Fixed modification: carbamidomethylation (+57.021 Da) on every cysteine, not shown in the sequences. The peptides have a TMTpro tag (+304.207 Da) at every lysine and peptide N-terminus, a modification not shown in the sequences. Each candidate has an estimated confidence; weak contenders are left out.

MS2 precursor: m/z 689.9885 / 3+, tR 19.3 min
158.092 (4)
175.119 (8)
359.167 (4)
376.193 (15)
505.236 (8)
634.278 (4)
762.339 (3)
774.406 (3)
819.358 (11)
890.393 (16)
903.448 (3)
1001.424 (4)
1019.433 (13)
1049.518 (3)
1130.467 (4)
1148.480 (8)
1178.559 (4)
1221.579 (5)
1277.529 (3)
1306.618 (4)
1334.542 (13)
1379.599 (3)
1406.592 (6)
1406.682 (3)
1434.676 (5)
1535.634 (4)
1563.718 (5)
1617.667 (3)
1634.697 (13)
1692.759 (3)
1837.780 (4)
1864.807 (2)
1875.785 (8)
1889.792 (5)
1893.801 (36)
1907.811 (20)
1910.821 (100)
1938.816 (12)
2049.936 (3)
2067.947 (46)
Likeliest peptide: EGSRGEEEAGQEEGGSR
ID confidence: 0.99
Modified residues: only the fixed ones
Formula: C74[13C]7H131N25[15N]2O36
Theoretical neutral mass: 2066.9426 Da
Precursor error: +0.5 ppm
Share of listed intensity explained: 50%
Bonds covered: 12 of 16
Source protein: E3 ubiquitin-protein ligase HUWE1 (Huwe1, Q7TMY8)
Organism: Mus musculus
Residues whose order the peaks leave open: G2-R4, G14-S16
Annotation: y1-NH3+ at 158.092; y1+ at 175.119; y4-NH3+ at 359.167; y4+ at 376.193; y5+ at 505.236; y6+ at 634.278; y7+ at 762.339; b5-NH3+ at 774.406; y8+ at 819.358; y9+ at 890.393; b6-NH3+ at 903.448; y10-H2O+ at 1001.424; y10+ at 1019.433; b7+ at 1049.518; y11-H2O+ at 1130.467; y11+ at 1148.480; b8+ at 1178.559; y12+ at 1277.529; b10+ at 1306.618; y13+ at 1334.542; a11+ at 1406.682; b11+ at 1434.676; b12+ at 1563.718; y16-NH3+ at 1617.667; y16+ at 1634.697; b13+ at 1692.759; parent+ at 2067.947

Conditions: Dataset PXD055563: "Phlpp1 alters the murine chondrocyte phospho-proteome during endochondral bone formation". Sample origin: Mus musculus. Conditions of this sample: material: chondrocytes; extract: total protein (unenriched); fraction: 09. The peptides come from proteins digested with trypsin. Which instrument? Orbitrap Fusion Lumos.